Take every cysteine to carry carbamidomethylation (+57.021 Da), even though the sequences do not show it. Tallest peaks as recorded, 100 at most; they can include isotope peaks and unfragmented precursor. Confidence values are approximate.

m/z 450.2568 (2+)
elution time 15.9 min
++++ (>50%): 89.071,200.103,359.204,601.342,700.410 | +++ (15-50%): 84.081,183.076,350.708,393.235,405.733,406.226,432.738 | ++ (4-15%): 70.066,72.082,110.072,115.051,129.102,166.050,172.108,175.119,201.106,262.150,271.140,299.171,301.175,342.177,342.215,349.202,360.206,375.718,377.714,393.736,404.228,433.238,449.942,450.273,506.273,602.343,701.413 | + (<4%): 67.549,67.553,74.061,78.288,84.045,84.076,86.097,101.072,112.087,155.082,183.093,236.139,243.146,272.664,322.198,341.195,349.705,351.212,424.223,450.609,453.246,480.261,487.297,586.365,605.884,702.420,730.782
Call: AQVK[GG]PSR
ID confidence: 99%
Competing matches: nothing close
Mods: a diglycine remnant of ubiquitin on K4; Precursor neutral mass: 898.499 Da; Order not shown by the fragments: A1-Q2
Annotated peaks:
- 175.119: y1
- 262.150: y2
- 359.204: y3
- 601.342: y4
- 301.175: y4^2+
- 700.410: y5
- 350.708: y5^2+
- 200.103: b2
- 299.171: b3
- 341.195: y3-H2O
- 342.177: y3-NH3
- 405.733: y6-H2O^2+
- 406.226: y6-NH3^2+
- 183.076: b2-NH3
- 172.108: a2
- 342.215: int VK[GG]
- 70.066: immonium P
- 72.082: immonium V
- 84.045: immonium Q-NH3
- 101.072: immonium Q
- 112.087: immonium R-NH3
- 201.106: b2 iso1
- 351.212: y5^2+ iso1
- 360.206: y3 iso1
- 602.343: y4 iso1
- 701.413: y5 iso1
- 702.420: y5 iso2

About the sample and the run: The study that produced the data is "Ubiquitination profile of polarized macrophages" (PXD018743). Sample source (organism): Mus musculus. Conditions of this sample: material: macrophages; treatment: lipopolysaccharide; extract: K-ε-GG ubiquitin remnant peptide enrichment. Protein digestion was performed with trypsin. Acquisition details: instrument Q Exactive, fragmentation HCD.